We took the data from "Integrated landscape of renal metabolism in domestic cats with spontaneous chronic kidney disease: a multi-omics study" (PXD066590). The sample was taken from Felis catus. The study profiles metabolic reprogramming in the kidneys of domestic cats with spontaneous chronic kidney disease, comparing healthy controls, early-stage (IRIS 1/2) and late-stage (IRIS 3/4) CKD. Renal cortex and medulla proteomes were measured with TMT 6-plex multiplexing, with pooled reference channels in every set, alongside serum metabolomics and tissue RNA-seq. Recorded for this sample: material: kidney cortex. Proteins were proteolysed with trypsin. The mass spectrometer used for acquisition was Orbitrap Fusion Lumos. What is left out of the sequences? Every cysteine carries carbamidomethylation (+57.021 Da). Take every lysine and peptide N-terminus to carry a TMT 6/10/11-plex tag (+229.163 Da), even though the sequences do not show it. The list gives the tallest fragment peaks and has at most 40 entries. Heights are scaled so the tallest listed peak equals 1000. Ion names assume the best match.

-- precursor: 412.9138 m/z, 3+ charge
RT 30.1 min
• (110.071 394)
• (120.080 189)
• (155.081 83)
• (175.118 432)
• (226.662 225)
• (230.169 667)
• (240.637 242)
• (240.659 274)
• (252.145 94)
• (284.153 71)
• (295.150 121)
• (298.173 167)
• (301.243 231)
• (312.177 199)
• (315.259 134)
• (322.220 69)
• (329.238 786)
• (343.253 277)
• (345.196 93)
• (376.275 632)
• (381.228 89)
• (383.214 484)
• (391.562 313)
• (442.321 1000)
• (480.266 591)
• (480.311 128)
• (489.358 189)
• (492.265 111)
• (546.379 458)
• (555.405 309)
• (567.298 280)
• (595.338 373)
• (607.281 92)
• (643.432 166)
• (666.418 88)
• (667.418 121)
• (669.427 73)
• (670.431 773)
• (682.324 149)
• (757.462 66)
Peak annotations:
175.118,y1 +R
312.177,y2 +H
383.214,y3 +A
480.266,y4 +P
240.637,y4++
567.298,y5 +S
284.153,y5++
682.324,y6 +D
329.238,b1 +V
442.321,b2 +I
555.405,b3 +L
670.431,b4 +D
757.462,b5 +S
295.150,y2-NH3
301.243,a1
110.071,H immonium
230.169,cleaved tag
Proposed sequence: VILDSPAHR [firm]
Monoisotopic mass: 1235.7189 Da
Precursor error: +0.5 ppm
Explained intensity: 60%
Bonds covered: 8 of 8
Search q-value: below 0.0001
Source protein: PDZ domain-containing protein (HTRA2, A0ABI7YKA2)
Species: Felis catus
Observed mass: 1235.720 Da
Order taken from the database: none